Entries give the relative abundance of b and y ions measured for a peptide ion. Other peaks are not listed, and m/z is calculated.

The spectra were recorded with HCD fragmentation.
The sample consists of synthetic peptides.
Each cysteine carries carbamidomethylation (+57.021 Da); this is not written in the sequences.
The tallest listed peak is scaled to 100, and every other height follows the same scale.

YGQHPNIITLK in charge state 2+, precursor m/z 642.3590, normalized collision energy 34
1137.605 = 5.3 = b10, 1024.521 = 24.3 = b9, 935.567 = 18.1 = y8, 923.473 = 21.8 = b8, 810.389 = 35.0 = b7,
798.508 = 99.3 = y7, 701.456 = 4.6 = y6, 697.305 = 11.3 = b6, 560.827 = 6.0 = y10++, 512.764 = 5.8 = b9++,
486.210 = 38.4 = b4, 474.329 = 14.9 = y4, 468.287 = 15.7 = y8++, 361.245 = 36.4 = y3, 349.156 = 18.0 = b6++,
349.151 = 18.0 = b3, 260.197 = 45.8 = y2, 221.092 = 19.6 = b2, 147.113 = 100.0 = y1

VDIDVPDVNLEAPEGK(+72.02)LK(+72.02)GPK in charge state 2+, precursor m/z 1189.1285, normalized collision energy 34
1297.700 = 44.5 = y11, 1168.657 = 48.5 = y10, 1097.620 = 97.7 = y9, 871.525 = 23.9 = y7, 614.387 = 20.7 = y5,
501.303 = 20.1 = y4, 443.214 = 100.0 = b4, 328.187 = 33.6 = b3, 301.187 = 40.3 = y3, 244.166 = 16.1 = y2,
215.103 = 62.6 = b2, 147.113 = 18.3 = y1

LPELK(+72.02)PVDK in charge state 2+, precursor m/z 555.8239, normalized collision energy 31
997.556 = 6.8 = y8, 900.504 = 21.1 = y7, 771.461 = 17.1 = y6, 750.440 = 0.6 = b6, 658.377 = 12.4 = y5,
653.387 = 1.9 = b5, 499.282 = 100.0 = y8++, 458.261 = 42.6 = y4, 453.271 = 2.2 = b4, 450.755 = 2.2 = y7++,
375.723 = 0.7 = b6++, 361.208 = 2.3 = y3, 340.187 = 10.4 = b3, 262.140 = 20.6 = y2, 211.144 = 10.0 = b2,
147.113 = 17.5 = y1

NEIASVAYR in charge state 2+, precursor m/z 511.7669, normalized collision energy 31
908.484 = 2.4 = y8, 779.441 = 70.3 = y7, 685.352 = 0.3 = b7, 666.357 = 100.0 = y6, 614.314 = 0.3 = b6,
595.320 = 36.2 = y5, 508.288 = 9.3 = y4, 454.745 = 0.5 = y8++, 428.214 = 1.7 = b4, 409.219 = 12.5 = y3,
390.224 = 0.5 = y7++, 357.177 = 21.1 = b3, 338.182 = 4.5 = y2, 244.093 = 75.9 = b2, 175.119 = 9.4 = y1

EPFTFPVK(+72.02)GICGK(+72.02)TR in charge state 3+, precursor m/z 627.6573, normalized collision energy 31
1075.546 = 15.4 = b9, 1063.556 = 0.7 = y8, 1018.524 = 1.6 = b8, 863.440 = 17.7 = y7, 827.935 = 21.3 = y13++,
818.408 = 12.1 = b7, 719.340 = 1.4 = b6, 693.335 = 7.3 = y5, 622.287 = 24.6 = b5, 533.304 = 100.0 = y4,
532.282 = 1.8 = y8++, 509.766 = 0.8 = b8++, 476.283 = 22.4 = y3, 475.219 = 15.3 = b4, 432.224 = 4.6 = y7++,
374.171 = 14.5 = b3, 276.167 = 21.5 = y2, 238.645 = 1.1 = y3++, 227.103 = 24.1 = b2, 175.119 = 85.6 = y1

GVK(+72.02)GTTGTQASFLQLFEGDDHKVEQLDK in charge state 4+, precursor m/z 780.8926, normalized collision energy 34
1672.818 = 14.8 = y14, 1559.734 = 33.0 = y13, 1412.665 = 34.5 = y12, 1283.623 = 42.3 = y11, 1111.574 = 36.8 = y9,
1110.053 = 39.3 = y19++, 1074.534 = 44.5 = y18++, 1060.527 = 7.3 = b11, 1031.018 = 27.8 = y17++, 996.547 = 38.5 = y8,
957.484 = 57.9 = y16++, 902.458 = 9.6 = b9, 900.942 = 29.0 = y15++, 859.488 = 27.2 = y7, 836.912 = 78.4 = y14++,
780.370 = 100.0 = y13++, 774.399 = 7.1 = b8, 731.393 = 25.6 = y6, 706.836 = 20.7 = y12++, 673.352 = 12.6 = b7,
642.315 = 24.8 = y11++, 632.325 = 24.9 = y5, 616.330 = 12.6 = b6, 556.291 = 9.4 = y9++, 515.282 = 14.2 = b5,
503.282 = 15.5 = y4, 498.777 = 18.7 = y8++, 487.251 = 6.9 = b10++, 414.235 = 9.8 = b4, 387.703 = 8.4 = b8++,
375.224 = 20.1 = y3, 357.213 = 61.3 = b3, 262.140 = 24.9 = y2, 258.145 = 14.0 = b5++, 157.097 = 25.6 = b2,
147.113 = 27.3 = y1

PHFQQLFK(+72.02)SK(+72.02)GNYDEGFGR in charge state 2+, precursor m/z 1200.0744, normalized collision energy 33
1889.903 = 16.4 = y15, 1761.844 = 15.4 = y14, 1648.760 = 29.3 = y13, 1501.692 = 32.1 = y12, 1301.576 = 41.5 = y11,
1214.544 = 17.9 = y10, 1014.428 = 28.9 = y9, 751.389 = 8.8 = b6, 638.305 = 7.8 = b5, 565.273 = 40.0 = y5,
510.246 = 12.4 = b4, 436.230 = 25.9 = y4, 382.187 = 12.6 = b3, 235.119 = 100.0 = b2, 175.119 = 9.4 = y1

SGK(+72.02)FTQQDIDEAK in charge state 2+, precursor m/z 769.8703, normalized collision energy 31
1394.680 = 0.4 = y11, 1321.591 = 0.1 = b11, 1194.564 = 30.7 = y10, 1192.548 = 0.2 = b10, 1077.521 = 0.2 = b9,
1047.495 = 34.0 = y9, 964.437 = 1.3 = b8, 946.448 = 12.5 = y8, 818.389 = 10.7 = y7, 721.352 = 2.9 = b6,
697.844 = 1.3 = y11++, 690.330 = 12.7 = y6, 661.299 = 0.2 = b11++, 596.778 = 0.2 = b10++, 593.293 = 2.9 = b5,
575.304 = 15.3 = y5, 524.251 = 1.4 = y9++, 492.245 = 7.0 = b4, 462.219 = 17.4 = y4, 425.209 = 1.6 = b7++,
347.193 = 8.8 = y3, 345.177 = 100.0 = b3, 218.150 = 16.3 = y2, 147.113 = 12.8 = y1, 145.061 = 2.1 = b2

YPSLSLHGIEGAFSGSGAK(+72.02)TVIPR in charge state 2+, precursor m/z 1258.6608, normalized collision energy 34
1969.050 = 6.5 = y19, 1855.966 = 37.9 = y18, 1718.907 = 100.0 = y17, 1661.886 = 20.9 = y16, 1548.802 = 54.7 = y15,
1419.759 = 60.4 = y14, 1372.690 = 4.3 = b13, 1362.738 = 13.8 = y13, 1291.700 = 28.7 = y12, 1225.621 = 9.4 = b12,
1177.129 = 16.3 = y23++, 1144.632 = 30.5 = y11, 1128.603 = 6.5 = y22++, 1097.563 = 12.5 = b10, 1085.087 = 11.1 = y21++,
1057.600 = 20.8 = y10, 1028.545 = 6.2 = y20++, 1000.579 = 6.4 = y9, 985.029 = 4.1 = y19++, 968.520 = 20.6 = b9,
928.487 = 35.7 = y18++, 913.547 = 11.8 = y8, 856.525 = 5.2 = y7, 855.436 = 15.2 = b8, 798.414 = 32.0 = b7,
785.488 = 4.5 = y6, 661.356 = 8.9 = b6, 548.271 = 8.9 = b5, 484.324 = 6.2 = y4, 461.239 = 4.7 = b4,
385.256 = 12.7 = y3, 348.155 = 9.0 = b3, 272.172 = 36.4 = y2, 261.123 = 6.9 = b2, 175.119 = 17.0 = y1

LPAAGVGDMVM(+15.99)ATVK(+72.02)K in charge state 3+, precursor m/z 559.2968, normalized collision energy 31
1058.501 = 2.2 = b11, 911.466 = 41.4 = b10, 812.397 = 100.0 = b9, 765.417 = 73.3 = y6, 681.357 = 79.6 = b8,
633.825 = 6.1 = y11++, 618.382 = 71.2 = y5, 566.330 = 17.4 = b7, 547.345 = 61.3 = y4, 509.308 = 19.8 = b6,
446.297 = 49.0 = y3, 432.747 = 3.2 = y7++, 410.240 = 19.9 = b5, 383.212 = 5.3 = y6++, 353.218 = 24.6 = b4,
347.229 = 96.6 = y2, 282.181 = 10.7 = b3, 211.144 = 22.2 = b2, 147.113 = 30.2 = y1

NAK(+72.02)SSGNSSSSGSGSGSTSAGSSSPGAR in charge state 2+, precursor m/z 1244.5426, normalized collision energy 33
1496.657 = 36.5 = y18, 1409.625 = 29.9 = y17, 1208.550 = 18.4 = y14, 1121.518 = 30.1 = y13, 876.417 = 41.8 = y10,
789.385 = 36.6 = y9, 718.348 = 67.6 = y8, 574.294 = 32.7 = y6, 487.262 = 23.0 = y5, 400.230 = 100.0 = y4,
386.203 = 73.0 = b3, 175.119 = 22.2 = y1

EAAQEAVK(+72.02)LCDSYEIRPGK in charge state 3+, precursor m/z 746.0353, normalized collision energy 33
1064.537 = 94.2 = y9, 949.510 = 100.0 = y8, 899.447 = 8.5 = b8, 862.478 = 51.2 = y7, 699.415 = 54.2 = y6,
600.262 = 9.4 = b6, 570.372 = 66.3 = y5, 529.225 = 6.3 = b5, 475.259 = 5.2 = y8++, 457.288 = 69.9 = y4,
431.743 = 5.4 = y7++, 400.183 = 28.0 = b4, 301.187 = 58.5 = y3, 285.690 = 2.8 = y5++, 272.124 = 16.7 = b3,
204.134 = 12.7 = y2, 201.087 = 71.0 = b2, 147.113 = 29.4 = y1

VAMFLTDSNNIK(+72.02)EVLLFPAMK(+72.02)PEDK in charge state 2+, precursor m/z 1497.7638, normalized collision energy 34
1247.634 = 14.2 = y10, 1134.550 = 19.3 = y9, 987.482 = 90.3 = y8, 890.429 = 12.7 = y7, 819.392 = 11.0 = y6,
688.351 = 26.0 = y5, 488.235 = 100.0 = y4, 302.153 = 12.1 = b3, 262.140 = 12.4 = y2

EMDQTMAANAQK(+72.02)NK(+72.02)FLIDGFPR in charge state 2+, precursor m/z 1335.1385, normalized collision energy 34
1934.013 = 9.6 = y16, 1862.976 = 14.8 = y15, 1791.939 = 14.7 = y14, 1677.896 = 15.2 = y13, 1606.859 = 12.9 = y12,
1478.800 = 16.6 = y11, 1278.684 = 24.8 = y10, 1164.641 = 9.8 = y9, 1063.418 = 2.3 = b10, 964.525 = 20.6 = y8,
878.338 = 2.5 = b8, 817.457 = 22.5 = y7, 807.301 = 3.2 = b7, 736.264 = 3.4 = b6, 704.373 = 18.4 = y6,
605.224 = 7.0 = b5, 591.289 = 38.1 = y5, 504.176 = 3.7 = b4, 476.262 = 100.0 = y4, 419.240 = 3.4 = y3,
376.117 = 2.8 = b3, 272.172 = 28.2 = y2, 261.090 = 5.3 = b2, 175.119 = 7.1 = y1